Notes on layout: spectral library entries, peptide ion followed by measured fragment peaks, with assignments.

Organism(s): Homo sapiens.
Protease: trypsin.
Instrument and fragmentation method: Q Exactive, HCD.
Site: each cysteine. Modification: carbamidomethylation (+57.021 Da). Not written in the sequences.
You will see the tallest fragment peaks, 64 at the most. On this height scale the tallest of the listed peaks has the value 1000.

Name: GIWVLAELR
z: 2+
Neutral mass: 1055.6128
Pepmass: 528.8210
ProductMz	INTENSITY	Annotation
74.061	206
84.045	100	immonium E-H2O
84.082	112
86.085	50
86.097	1000	immonium L/I
95.287	40
101.073	79
102.056	76	immonium E
120.082	602
129.103	190
130.067	77
130.087	227
132.082	166
136.077	68
143.120	274	a2
147.114	133
157.098	45
159.093	723	immonium W
170.060	51
171.114	78	b2
175.118	156	y1
183.152	65
185.131	57	int. LA
187.089	170
201.126	64
203.103	65
216.115	260
229.121	47
244.108	410
258.163	326	int. WV-CO
260.201	48
261.157	108
286.156	163	int. WV
288.206	169	y2
300.937	88
328.192	100
357.194	294	b3
374.244	54
399.245	49
435.252	47	y7-NH3(2+)
470.300	43
488.282	270	y4
489.298	88
591.350	55
600.363	62
601.371	688	y5
692.908	74
700.443	350	y6
701.430	248
814.495	175
886.512	194	y7
887.531	75
1028.653	76
How sure: confident

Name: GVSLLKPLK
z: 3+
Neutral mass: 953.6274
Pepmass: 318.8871
ProductMz	INTENSITY	Annotation
70.030	38
70.066	61	immonium P
72.082	329	immonium V
84.046	24
84.082	111	immonium K-NH3
86.097	322	immonium L/I
87.056	21
99.055	12
102.056	215
104.054	19
110.073	35
116.073	13
120.082	77
129.104	1000	a2
130.052	12
130.088	101	y1-NH3
132.083	12
136.077	15
143.084	24
143.119	17
147.115	170	y1
148.116	13	y1 M+1
157.099	117	b2
161.094	29
171.078	321
173.130	515	int. SL-CO
175.121	19
179.131	11	y3(2+)
183.152	41	int. PL-CO
185.166	20
189.089	45
199.182	13
201.126	141	int. SL
204.136	13
211.147	39	int. PL
213.090	15
213.461	16
217.141	18
242.189	32	y2-H2O
260.201	36	y2
294.184	13
299.720	23	y5(2+)
300.121	47
301.132	14
314.209	10	int. SLL
339.243	49	y3-H2O
356.264	33	y6(2+)
357.254	245	y3
367.240	16
399.782	88	y7(2+)
428.298	11
485.352	70	y4
486.362	17
585.328	12
598.436	144	y5
652.437	15
How sure: confident

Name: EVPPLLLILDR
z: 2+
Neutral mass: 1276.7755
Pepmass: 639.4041
ProductMz	INTENSITY	Annotation
101.072	18
102.056	33	a1
110.072	13
113.061	15
120.082	66
126.056	21
129.103	22
131.071	41
136.077	118
147.103	99
149.082	32
173.130	59
175.121	121	y1
183.115	38
183.151	41	int. PL-CO
185.126	11
195.115	14	int. PP
199.184	22	int. LL-CO
201.126	193	a2
203.129	18
211.108	14	b2-H2O
211.147	49	int. PL
215.141	12
227.179	15	int. LL
229.119	59	b2
243.140	12
249.163	36
277.160	15
300.937	12
308.206	34
324.231	18	int. PLL
337.193	11
357.187	14
375.240	20
403.236	26	y3
421.287	25	int. PPLL
476.818	146	y8(2+)
477.327	50
502.339	18
504.281	33
516.319	47	y4
525.158	17
525.345	1000	y9(2+)
534.373	19	int. PPLLL
617.367	50
618.379	44
619.374	20
629.405	96	y5
658.426	18
715.454	65
716.440	42
718.421	12
742.489	103	y6
803.462	41
804.475	57
828.525	20
855.573	62	y7
856.555	22
875.562	38	b8
917.540	20
943.555	26
952.631	215	y8
953.620	70
1049.681	138	y9
How sure: confident